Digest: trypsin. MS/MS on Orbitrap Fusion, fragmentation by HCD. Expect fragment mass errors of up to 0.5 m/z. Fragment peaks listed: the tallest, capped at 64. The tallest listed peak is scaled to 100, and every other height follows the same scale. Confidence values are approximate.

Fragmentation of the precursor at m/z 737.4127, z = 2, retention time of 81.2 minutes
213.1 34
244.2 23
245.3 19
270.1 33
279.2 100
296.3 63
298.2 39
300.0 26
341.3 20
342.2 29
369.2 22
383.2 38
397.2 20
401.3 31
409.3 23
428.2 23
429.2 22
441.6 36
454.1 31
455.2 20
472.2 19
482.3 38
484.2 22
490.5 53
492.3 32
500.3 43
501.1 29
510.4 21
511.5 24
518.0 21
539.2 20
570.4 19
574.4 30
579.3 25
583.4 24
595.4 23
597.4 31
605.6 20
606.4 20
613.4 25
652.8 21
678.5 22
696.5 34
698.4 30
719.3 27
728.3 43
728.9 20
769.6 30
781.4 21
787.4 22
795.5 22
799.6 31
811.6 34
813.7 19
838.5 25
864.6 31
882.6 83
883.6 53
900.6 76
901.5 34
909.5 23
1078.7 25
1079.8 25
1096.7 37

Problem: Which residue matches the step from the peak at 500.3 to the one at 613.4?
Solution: A gap of 113.1 fits leucine or isoleucine (L/I), residue mass 113.1.

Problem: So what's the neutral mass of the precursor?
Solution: Subtract 1.00728 from the m/z and multiply the result by 2: 1472.811 Da.

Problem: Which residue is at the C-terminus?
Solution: The residue is phenylalanine (F).

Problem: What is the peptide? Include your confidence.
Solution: LADTVLDATPVVIF (secure, 99%)

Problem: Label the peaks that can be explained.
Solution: y(2) 279.2, y(5) 574.4, b(4) 401.3, b(5) 500.3, b(6) 613.4, b(8) 799.6, b(9) 900.6, b(11) 1096.7, b(4)-H2O 383.2, b(5)-H2O 482.3, b(6)-H2O 595.4, b(8)-H2O 781.4, b(9)-H2O 882.6, b(11)-H2O 1078.7, parent-H2O++ 728.3, b(9)-H2O isotope 883.6, b(9) isotope 901.5

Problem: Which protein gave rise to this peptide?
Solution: Fasciclin-like arabinogalactan protein 8 (FLA8, O22126), residues 307 to 320; number of other genes with the same peptide: 1.

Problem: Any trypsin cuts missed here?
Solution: No.